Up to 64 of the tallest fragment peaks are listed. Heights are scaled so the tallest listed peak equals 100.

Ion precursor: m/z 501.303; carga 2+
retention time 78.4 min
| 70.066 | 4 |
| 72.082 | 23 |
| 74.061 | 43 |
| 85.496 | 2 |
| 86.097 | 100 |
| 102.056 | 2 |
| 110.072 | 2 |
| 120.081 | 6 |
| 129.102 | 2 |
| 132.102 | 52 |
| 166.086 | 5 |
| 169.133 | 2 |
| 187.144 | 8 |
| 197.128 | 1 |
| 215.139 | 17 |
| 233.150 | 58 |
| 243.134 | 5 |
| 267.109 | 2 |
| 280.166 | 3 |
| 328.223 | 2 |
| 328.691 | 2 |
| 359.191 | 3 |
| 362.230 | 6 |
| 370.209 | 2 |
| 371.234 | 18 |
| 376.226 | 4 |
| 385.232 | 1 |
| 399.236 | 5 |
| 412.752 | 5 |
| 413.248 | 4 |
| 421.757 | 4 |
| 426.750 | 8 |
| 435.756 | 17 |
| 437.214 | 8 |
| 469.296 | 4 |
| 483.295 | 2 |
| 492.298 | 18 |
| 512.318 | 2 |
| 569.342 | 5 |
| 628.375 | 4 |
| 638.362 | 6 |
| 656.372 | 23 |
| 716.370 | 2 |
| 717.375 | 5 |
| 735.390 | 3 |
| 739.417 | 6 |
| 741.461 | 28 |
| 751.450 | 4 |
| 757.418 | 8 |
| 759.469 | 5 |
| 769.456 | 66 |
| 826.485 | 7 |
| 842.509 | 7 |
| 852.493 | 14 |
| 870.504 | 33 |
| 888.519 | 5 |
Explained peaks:
immonium T: 74.061
immonium L/I: 86.097
immonium E: 102.056
y1: 132.102
a2: 215.139
y2: 233.150
b2: 243.134
y3-H2O: 328.223
b6²⁺: 328.691
int. GSLT: 359.191
b7-H2O²⁺: 376.226
b7²⁺: 385.232
b3: 399.236
b8-H2O²⁺: 426.750
b8²⁺: 435.756
parent-H2O²⁺: 492.298
b4: 512.318
b5: 569.342
a6: 628.375
b6-H2O: 638.362
b6: 656.372
y7-H2O: 741.461
b7-H2O: 751.450
y7: 759.469
b7: 769.456
a8: 842.509
b8-H2O: 852.493
b8: 870.504
y8: 888.519
Match: LERLGSLTL, 99%
PTMs: none; Chemical formula: C44H80N12O14; Backbone bonds with an ion: 8 of 8; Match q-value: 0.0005; Protein: Nuclear receptor coactivator 4 (NCOA4, Q13772); Protein positions: 122-130; Taxon: Homo sapiens; Neutral mass: 1000.591 Da; Residues the ladder does not order: none

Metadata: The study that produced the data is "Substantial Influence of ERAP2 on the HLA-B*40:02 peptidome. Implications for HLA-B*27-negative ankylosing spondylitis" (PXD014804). Source organism: Homo sapiens. HLA class I peptides immunopurified from 1x10^9 cells with W6/32 antibody, eluted with 1% TFA, 5 kDa filtered; Reprosil C18-Aqua capillary column, 180 min 7-40% acetonitrile gradient, Q Exactive Plus data-dependent MS/MS. Experimental condition: strain: HMy2.C1R transfected with HLA-B*40:02; material: B lymphoblastoid cells; extract: HLA class I-bound peptides (W6/32 immunoaffinity, acid elution). Digestion: none; peptides measured without protease treatment. Spectra were acquired by HCD fragmentation.